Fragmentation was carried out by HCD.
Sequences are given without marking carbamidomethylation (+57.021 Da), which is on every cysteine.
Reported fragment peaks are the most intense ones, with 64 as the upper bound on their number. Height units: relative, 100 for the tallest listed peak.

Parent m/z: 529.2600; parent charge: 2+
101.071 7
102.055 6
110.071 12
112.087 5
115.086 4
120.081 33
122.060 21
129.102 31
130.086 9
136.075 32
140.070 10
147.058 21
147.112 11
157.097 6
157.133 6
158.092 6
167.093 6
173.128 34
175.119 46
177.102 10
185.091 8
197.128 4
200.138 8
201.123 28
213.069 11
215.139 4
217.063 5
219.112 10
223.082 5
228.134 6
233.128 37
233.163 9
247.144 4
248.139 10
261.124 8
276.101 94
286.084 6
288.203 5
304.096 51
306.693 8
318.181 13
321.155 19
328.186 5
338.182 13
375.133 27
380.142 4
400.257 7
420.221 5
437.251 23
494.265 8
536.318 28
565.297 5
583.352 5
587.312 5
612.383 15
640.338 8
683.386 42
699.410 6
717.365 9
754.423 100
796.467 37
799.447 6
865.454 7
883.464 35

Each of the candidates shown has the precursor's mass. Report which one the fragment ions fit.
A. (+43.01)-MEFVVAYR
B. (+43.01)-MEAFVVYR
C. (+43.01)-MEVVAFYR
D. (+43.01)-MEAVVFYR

B
Matched b and y fragment ions: 5 for A, 9 for B, 6 for C and 7 for D.

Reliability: secure, 99%
What each peak is: 754.423 [y6]; 276.101 [a2]; 304.096 [b2]; 175.119 [y1]; 683.386 [y5]; 883.464 [y7]; 120.081 [Imm-F]; 136.075 [Imm-Y]; 536.318 [y4]; 375.133 [b3]; 437.251 [y3]; 147.058 [a1]; 321.155 [y2-NH3]; 318.181 [AFV internal]; 338.182 [y2]; 219.112 [AF internal]; 865.454 [y7-H2O]; 102.055 [Imm-E]; 286.084 [b2-H2O]; 158.092 [y1-NH3]; 420.221 [y3-NH3]; 112.087 [Imm-R-NH3]; 247.144 [FV internal]